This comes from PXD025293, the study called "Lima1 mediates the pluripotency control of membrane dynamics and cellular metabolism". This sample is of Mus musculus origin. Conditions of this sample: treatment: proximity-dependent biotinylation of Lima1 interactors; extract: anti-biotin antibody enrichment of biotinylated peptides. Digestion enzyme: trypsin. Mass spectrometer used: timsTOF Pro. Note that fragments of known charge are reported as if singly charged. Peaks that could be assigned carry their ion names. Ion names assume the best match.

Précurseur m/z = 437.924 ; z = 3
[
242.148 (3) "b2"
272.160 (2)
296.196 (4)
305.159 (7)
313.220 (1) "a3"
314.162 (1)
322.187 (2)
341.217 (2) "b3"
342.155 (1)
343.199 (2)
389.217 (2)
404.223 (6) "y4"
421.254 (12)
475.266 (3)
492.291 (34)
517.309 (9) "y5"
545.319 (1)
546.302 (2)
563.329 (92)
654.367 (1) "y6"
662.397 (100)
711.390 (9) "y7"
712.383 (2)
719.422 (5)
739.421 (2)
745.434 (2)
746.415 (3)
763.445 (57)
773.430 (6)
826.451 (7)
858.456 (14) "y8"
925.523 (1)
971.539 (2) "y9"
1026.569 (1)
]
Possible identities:
1. LQVIFGHLAASR 90%
Modifications: none; Formula: C60H98N18O15; Share of listed intensity explained: 12%; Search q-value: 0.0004; Protein match: Ubiquitin carboxyl-terminal hydrolase 9X (Usp9x, P70398); Organism: Mus musculus; Measured neutral mass: 1310.750 Da; Cleavage: one end was not made by the enzyme